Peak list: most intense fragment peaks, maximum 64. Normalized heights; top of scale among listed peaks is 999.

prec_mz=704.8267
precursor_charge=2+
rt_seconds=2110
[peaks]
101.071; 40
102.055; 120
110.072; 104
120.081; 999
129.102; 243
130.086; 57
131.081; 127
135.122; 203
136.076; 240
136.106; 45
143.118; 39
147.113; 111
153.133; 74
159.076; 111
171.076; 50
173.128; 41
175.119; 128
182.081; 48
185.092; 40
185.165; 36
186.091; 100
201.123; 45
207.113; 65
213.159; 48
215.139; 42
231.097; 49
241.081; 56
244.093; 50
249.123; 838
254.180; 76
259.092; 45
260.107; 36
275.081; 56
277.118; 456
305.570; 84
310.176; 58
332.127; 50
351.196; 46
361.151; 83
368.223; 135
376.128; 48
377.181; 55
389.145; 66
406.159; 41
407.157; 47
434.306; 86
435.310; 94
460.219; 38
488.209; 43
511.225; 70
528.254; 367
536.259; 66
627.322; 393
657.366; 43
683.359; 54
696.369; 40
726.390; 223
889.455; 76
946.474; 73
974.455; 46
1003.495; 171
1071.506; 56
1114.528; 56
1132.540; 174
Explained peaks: 120.081 Imm-F, 249.123 a2, 277.118 b2, 627.322 y5, 528.254 y4, 136.076 Imm-Y, 726.390 y6, 135.122 y1-18, 1132.540 y10, 1003.495 y9, 368.223 y3, 102.055 Imm-E, 254.180 y2, 889.455 y7, 153.133 y1, 946.474 y8, 511.225 y4-17, 1114.528 y10-18, 275.081 internal-C(+57.02)N, 241.081 internal-EE-18, 377.181 internal-GGYV, 244.093 internal-EGG, 231.097 internal-EE-28, 376.128 internal-C(+57.02)NT, 407.157 internal-EGGY, 351.196 y3-17, 136.106 y1-17, 259.092 internal-EE, 406.159 b3, 260.107 internal-VC(+57.02)
Peptide: FEEGGYVVC(+57.02)NTK(+6.02)
Confidence: 0.99
Modified residues: carbamidomethylation on C9 and a heavy SILAC label on K12
Monoisotopic mass: 1407.6436 Da
Precursor error: -3.4 ppm
Explained intensity: 69%
Backbone bonds with an ion: 10 of 11
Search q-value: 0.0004
Organism: Mus musculus
Order not fixed by the main ion series: F1-E2

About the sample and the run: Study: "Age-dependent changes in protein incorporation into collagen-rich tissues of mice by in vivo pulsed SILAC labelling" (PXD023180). The material is from Mus musculus. Bone/cartilage: DTT/IAA, 4 M GuHCl, trypsin; plasma and cryomilled skin: urea/SDS extraction, methanol/chloroform precipitation, trypsin; C18 SPE. Nano-LC (50 cm EASY-Spray, 60 min gradient) on Orbitrap Fusion Lumos or Q Exactive HF. Sample conditions: treatment: pulsed SILAC heavy lysine diet. Digestion enzyme: trypsin. For these spectra the fragmentation method was HCD.